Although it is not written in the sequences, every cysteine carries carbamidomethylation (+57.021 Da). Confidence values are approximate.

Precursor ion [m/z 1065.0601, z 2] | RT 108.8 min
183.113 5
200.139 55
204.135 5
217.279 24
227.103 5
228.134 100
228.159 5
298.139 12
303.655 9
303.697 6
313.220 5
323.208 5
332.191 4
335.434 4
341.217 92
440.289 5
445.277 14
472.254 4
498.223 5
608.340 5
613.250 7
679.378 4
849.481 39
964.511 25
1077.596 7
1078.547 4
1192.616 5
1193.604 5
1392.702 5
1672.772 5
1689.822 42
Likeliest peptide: NILVPEAAEDLDGLAYLQGK (firm)
Formula: C95H153N23O32; Bond coverage: 13 of 19; Protein match: Glucose-6-phosphate isomerase (pgi, Q9X670); Location: 338-357; Protein's organism: Streptococcus mutans; Observed mass: 2128.106 Da
Annotated peaks: a2 200.139, y2 204.135, internal-PE 227.103, b2 228.134, internal-PEA 298.139, a3 313.220, b3-H2O 323.208, y3 332.191, b3 341.217, b4 440.289, y4 445.277, internal-PEAAE 498.223, y5 608.340, internal-PEAAED 613.250, y6 679.378, y8 849.481, y9 964.511, y10 1077.596, y11 1192.616, y13 1392.702, y16 1689.822

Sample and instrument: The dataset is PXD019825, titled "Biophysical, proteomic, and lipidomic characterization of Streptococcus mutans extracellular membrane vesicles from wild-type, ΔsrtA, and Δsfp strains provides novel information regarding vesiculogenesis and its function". Sample from Streptococcus mutans serotype C. Sample conditions: material: cytoplasmic membrane; medium: Terleckyj defined medium; genotype: wild type. Digestion: trypsin. Source instrument: Q Exactive HF.